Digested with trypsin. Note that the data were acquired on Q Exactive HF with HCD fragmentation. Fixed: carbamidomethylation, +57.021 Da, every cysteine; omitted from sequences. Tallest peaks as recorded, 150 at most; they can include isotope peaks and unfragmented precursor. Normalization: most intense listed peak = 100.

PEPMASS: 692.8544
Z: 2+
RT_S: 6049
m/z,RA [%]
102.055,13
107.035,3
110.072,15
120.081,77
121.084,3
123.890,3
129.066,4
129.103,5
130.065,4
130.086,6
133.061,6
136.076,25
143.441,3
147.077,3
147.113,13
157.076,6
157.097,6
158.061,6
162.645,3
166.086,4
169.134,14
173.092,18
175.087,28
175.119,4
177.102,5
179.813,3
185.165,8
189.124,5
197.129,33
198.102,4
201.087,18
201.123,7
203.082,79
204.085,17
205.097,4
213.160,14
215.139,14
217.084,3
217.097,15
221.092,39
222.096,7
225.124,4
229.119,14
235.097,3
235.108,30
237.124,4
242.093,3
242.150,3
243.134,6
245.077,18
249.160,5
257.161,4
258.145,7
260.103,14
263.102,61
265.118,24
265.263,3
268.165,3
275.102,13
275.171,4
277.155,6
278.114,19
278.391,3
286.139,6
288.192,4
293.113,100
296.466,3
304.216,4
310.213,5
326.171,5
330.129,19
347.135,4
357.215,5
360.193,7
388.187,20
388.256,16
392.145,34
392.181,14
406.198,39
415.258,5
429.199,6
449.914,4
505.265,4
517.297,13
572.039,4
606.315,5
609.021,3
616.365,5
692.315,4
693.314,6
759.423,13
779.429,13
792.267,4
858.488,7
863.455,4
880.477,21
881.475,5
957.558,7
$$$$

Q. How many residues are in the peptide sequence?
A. 11 amino acid residues.

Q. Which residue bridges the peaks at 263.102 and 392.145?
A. gap=129.043; residue=glutamate (E); residue mass=129.043

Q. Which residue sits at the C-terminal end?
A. K, that is, lysine.

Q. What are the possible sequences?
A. FDEITYVELQK
Probability correct: 99%

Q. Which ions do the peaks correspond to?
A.
y1 147.113
y2 275.171
y3 388.256
y4 517.297
y5 616.365
y6 779.429
y7 880.477
b2 263.102
b3 392.145
y1-H2O 129.103
y1-NH3 130.086
y2-H2O 257.161
y2-NH3 258.145
y7-NH3 863.455
a2 235.108
int YVE 392.181
int YVEL 505.265
imm E 102.055
imm F 120.081
imm Y 136.076
imm F isotope 121.084
y7 isotope 881.475

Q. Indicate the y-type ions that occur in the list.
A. y1, y2, y3, y4, y5, y6 and y7.

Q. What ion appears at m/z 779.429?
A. That peak, m/z 779.429, is y6: the last 6 residues (YVELQK), charge 1+.

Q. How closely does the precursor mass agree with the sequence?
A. Calc. m/z 692.8534, error +1.5 ppm.

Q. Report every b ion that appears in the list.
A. b2 and b3.